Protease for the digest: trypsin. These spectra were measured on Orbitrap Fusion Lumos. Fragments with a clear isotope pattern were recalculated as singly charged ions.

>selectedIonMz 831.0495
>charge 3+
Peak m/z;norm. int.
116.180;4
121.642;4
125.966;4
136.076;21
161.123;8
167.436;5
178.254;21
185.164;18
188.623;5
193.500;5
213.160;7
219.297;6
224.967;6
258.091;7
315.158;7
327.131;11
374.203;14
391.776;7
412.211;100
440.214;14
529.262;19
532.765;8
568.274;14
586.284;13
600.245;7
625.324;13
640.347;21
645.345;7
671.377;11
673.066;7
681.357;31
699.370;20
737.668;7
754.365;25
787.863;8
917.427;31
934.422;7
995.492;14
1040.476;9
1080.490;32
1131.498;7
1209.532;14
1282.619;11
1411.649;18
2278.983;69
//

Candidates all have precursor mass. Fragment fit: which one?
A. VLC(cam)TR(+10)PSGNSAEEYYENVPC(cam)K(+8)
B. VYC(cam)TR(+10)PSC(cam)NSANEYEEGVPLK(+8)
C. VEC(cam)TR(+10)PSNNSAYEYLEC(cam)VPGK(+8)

Option A, VLC(cam)TR(+10)PSGNSAEEYYENVPC(cam)K(+8). Series b and y, matched ions: 15 for A, 0 for B and 0 for C.

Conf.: very strong, 99%
Fragment assignments:
136.076 Imm-Y
185.164 a2+
213.160 b2+
258.091 int. PC(cam)
315.158 y2+
327.131 int. YY
412.211 y3+
440.214 int. ENVP
532.765 b10-H2O++
625.324 y5+
640.347 b5+
754.365 y6+
787.863 b14++
917.427 y7+
995.492 b9+
1040.476 b18++
1080.490 y8+
1209.532 y9+
1282.619 b12+
1411.649 b13+
2278.983 y19+